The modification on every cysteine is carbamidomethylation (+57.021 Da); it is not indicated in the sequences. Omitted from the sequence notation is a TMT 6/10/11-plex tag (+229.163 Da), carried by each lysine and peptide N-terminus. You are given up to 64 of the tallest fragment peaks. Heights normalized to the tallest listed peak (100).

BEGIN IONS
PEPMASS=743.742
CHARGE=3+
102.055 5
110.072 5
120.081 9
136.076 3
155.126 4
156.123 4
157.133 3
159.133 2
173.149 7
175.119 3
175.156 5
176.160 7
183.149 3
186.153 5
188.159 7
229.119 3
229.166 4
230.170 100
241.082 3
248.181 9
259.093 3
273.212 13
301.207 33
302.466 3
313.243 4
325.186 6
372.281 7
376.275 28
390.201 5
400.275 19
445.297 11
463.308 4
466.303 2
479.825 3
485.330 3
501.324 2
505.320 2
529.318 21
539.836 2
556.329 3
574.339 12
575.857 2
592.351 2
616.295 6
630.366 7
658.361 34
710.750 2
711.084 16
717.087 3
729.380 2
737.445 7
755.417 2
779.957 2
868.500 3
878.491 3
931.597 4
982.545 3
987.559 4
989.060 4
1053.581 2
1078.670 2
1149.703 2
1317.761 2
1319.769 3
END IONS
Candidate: AVEEPLNAFKES(+79.97)K
Certainty: 0.99
PTMs: phosphorylation on S12; Molecular formula: C89[13C]12H165N19[15N]3O31P; Monoisotopic mass: 2228.2062 Da; Matched intensity: 74%; Protein: Leukocyte surface antigen CD47 (CD47, Q08722); Residues: 305-317; Order taken from the database: F9-S12
Fragment ions: 102.055 imm(E); 120.081 imm(F); 229.119 internal-VE; 230.170 whole tag; 241.082 internal-EE-H2O; 259.093 internal-EE; 273.212 a1; 301.207 b1; 325.186 internal-PLN; 372.281 a2; 376.275 y1; 400.275 b2; 445.297 y2-H3PO4; 466.303 y4-H3PO4++; 501.324 a3; 529.318 b3; 539.836 y5-H3PO4++; 574.339 y3-H3PO4; 630.366 a4; 658.361 b4; 711.084 precursor-H3PO4+++; 737.445 y9-H3PO4++; 755.417 b5; 868.500 b6; 878.491 b12-H3PO4++; 931.597 y4-H3PO4; 982.545 b7; 1053.581 b8; 1078.670 y5-H3PO4; 1149.703 y6-H3PO4

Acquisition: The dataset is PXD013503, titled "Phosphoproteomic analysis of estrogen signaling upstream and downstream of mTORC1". The biological source of the sample is Homo sapiens. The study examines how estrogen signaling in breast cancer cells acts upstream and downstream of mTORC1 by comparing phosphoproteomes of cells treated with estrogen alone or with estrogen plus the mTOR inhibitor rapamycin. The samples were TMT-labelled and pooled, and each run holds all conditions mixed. Cells digested with trypsin, TMT-labelled, phosphopeptide-enriched and fractionated; LC-MS/MS on a Q Exactive. Conditions of this sample: strain: MCF-7; material: cells; mixed conditions: estrogen; estrogen plus rapamycin. Recorded on Q Exactive.